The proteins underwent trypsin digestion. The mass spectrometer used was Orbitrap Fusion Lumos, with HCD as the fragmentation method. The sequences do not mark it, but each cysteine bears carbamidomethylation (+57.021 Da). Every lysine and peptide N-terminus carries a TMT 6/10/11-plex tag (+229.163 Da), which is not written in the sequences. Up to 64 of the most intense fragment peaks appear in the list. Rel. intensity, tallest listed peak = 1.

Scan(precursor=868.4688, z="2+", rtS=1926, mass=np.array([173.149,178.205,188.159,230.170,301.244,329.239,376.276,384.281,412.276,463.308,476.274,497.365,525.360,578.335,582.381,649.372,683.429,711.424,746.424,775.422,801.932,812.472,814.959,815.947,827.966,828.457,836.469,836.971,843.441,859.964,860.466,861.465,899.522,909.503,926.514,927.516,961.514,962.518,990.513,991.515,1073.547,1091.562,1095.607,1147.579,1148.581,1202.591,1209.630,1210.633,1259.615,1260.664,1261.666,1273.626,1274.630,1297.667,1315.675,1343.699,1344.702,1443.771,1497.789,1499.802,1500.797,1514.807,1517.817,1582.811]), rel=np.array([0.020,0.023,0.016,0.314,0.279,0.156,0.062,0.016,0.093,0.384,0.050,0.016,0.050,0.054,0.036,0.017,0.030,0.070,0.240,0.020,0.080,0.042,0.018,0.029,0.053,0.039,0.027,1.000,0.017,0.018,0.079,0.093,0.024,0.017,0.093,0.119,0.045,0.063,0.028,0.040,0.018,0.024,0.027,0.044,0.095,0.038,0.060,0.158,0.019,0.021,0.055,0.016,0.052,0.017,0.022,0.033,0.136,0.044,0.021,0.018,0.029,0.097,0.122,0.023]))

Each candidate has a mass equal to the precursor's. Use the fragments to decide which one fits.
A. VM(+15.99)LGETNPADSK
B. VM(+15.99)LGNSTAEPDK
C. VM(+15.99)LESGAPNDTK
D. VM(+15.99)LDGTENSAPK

Result: A, VM(+15.99)LGETNPADSK.

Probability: 99%
Labelled peaks: 230.170 is tag ion | 301.244 is a1 | 329.239 is b1 | 376.276 is y1 | 412.276 is b2-CH4SO | 463.308 is y2 | 476.274 is b2 | 525.360 is b3-CH4SO | 578.335 is y3 | 582.381 is b4-CH4SO | 649.372 is y4 | 711.424 is b5-CH4SO | 746.424 is y5 | 775.422 is b5 | 812.472 is b6-CH4SO | 836.469 is precursor-CH4SO^2+ | 843.441 is y6-NH3 | 859.964 is precursor-NH3^2+ | 860.466 is y6 | 926.514 is b7-CH4SO | 961.514 is y7 | 962.518 is a7 | 990.513 is b7 | 1147.579 is y9 | 1209.630 is b10-CH4SO | 1260.664 is y10 | 1273.626 is b10 | 1343.699 is y11-CH4SO